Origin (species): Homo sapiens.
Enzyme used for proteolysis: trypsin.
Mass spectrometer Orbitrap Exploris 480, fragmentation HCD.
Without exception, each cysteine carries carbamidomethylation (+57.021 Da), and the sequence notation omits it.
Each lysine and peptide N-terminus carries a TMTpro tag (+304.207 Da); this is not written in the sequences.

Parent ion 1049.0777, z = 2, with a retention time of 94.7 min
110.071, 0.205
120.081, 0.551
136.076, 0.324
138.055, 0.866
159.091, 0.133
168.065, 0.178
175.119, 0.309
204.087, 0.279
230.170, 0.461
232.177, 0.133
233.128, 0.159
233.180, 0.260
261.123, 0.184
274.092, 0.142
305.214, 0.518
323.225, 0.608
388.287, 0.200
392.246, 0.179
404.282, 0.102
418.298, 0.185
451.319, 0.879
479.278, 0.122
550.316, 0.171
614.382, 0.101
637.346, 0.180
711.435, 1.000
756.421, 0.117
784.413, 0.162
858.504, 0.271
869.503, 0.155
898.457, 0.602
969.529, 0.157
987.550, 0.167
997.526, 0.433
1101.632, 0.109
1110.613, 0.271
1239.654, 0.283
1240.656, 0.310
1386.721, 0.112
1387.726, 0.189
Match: SSASFNVIEFPYK - near certain, 99%
Molecular formula: C86[13C]14H151N17[15N]4O27
Calculated monoisotopic mass: 2096.1439 Da
Precursor error: -1.5 ppm
Backbone bonds with an ion: 12 of 12
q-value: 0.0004
Taxon: Homo sapiens
Precursor neutral mass: 2096.141 Da
Explained peaks: 711.435 [y3] | 451.319 [y1] | 898.457 [b6] | 120.081 [Imm-F] | 305.214 [intact tag] | 997.526 [b7] | 136.076 [Imm-Y] | 1240.656 [b9 isotope] | 1239.654 [b9] | 858.504 [y4] | 1110.613 [b8] | 1387.726 [b10 isotope] | 261.123 [int(PY)] | 637.346 [b4] | 392.246 [b1] | 550.316 [b3] | 987.550 [y5] | 784.413 [b5] | 233.128 [int(PY-CO)] | 969.529 [y5-H2O] | 479.278 [b2] | 756.421 [a5] | 1386.721 [b10] | 614.382 [y2]